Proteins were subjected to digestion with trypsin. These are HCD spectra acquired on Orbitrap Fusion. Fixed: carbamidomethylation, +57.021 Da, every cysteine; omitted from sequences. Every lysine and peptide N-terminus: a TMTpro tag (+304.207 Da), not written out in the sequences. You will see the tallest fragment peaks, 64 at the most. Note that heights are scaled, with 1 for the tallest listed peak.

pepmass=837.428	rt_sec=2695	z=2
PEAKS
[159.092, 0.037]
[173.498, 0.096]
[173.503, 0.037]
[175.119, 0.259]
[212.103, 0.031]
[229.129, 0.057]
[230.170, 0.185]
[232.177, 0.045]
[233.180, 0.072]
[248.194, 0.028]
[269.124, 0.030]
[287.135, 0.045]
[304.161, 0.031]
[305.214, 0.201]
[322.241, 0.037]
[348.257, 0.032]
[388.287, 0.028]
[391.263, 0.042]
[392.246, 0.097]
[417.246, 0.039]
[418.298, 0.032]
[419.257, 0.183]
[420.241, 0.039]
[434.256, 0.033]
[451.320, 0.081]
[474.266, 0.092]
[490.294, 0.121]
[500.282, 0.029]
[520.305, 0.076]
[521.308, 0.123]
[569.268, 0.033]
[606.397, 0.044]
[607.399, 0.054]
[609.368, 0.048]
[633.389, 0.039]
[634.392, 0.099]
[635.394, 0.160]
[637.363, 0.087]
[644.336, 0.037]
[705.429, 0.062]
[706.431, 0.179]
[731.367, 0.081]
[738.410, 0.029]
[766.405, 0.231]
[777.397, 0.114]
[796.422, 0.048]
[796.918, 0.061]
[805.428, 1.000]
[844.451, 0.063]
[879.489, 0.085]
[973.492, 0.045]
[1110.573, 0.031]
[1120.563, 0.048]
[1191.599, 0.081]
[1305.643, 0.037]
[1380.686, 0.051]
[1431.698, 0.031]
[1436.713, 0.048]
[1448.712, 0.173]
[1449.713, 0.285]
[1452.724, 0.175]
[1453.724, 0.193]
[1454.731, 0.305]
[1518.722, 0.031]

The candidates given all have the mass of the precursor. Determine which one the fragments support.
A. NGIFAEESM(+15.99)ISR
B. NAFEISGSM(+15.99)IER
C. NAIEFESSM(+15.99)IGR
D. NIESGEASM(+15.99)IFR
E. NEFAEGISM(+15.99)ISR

Option B. For the b and y ions, the match counts are 2 for A, 9 for B, 4 for C, 3 for D and 3 for E.

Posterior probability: 0.99
Ions assigned:
parent-CH4SO++: 805.428
y1: 175.119
b4: 766.405
cleaved tag: 305.214
b1: 419.257
b2: 490.294
b3: 637.363
b5: 879.489
y11-CH4SO: 1191.599
y7-CH4SO: 731.367
y8-CH4SO: 844.451
a3: 609.368
y10-CH4SO: 1120.563
y2-NH3: 287.135
y9-CH4SO: 973.492
a1: 391.263
y3: 417.246
y6-CH4SO: 644.336
b8: 1110.573
y2: 304.161
a4: 738.410
y4-CH4SO: 500.282